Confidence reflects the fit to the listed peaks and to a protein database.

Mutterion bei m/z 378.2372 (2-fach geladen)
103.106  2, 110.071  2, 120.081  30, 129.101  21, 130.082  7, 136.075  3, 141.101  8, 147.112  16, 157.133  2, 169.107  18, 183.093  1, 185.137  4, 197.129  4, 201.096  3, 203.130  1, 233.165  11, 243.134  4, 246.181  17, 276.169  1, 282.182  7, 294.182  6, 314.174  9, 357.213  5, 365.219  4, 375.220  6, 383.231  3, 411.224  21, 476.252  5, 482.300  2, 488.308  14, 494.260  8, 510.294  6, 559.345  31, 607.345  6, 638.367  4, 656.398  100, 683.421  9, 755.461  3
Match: VPAIEVK (high)
Mods: none | Chemical formula: C35H62N8O10 | Explained intensity: 65% | Cleavages seen: 6 of 6 | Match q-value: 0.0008 | Precursor neutral mass: 754.460 Da | Termini: one end was not made by the enzyme | Order not shown by the fragments: none
Peaks accounted for:
103.106  2 "?", 110.071  2 "?", 120.081  30 "?", 129.101  21 "y1-H2O", 130.082  7 "?", 136.075  3 "?", 141.101  8 "?", 147.112  16 "y1", 157.133  2 "?", 169.107  18 "?", 183.093  1 "?", 185.137  4 "?", 197.129  4 "b2", 201.096  3 "?", 203.130  1 "?", 233.165  11 "?", 243.134  4 "internal-IE", 246.181  17 "y2", 276.169  1 "?", 282.182  7 "internal-PAI", 294.182  6 "?", 314.174  9 "internal-AIE", 357.213  5 "y3-H2O", 365.219  4 "?", 375.220  6 "y3", 383.231  3 "?", 411.224  21 "internal-PAIE", 476.252  5 "?", 482.300  2 "a5", 488.308  14 "y4", 494.260  8 "?", 510.294  6 "b5", 559.345  31 "y5", 607.345  6 "?", 638.367  4 "?", 656.398  100 "y6", 683.421  9 "?", 755.461  3 "?"

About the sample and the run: Digestion: trypsin.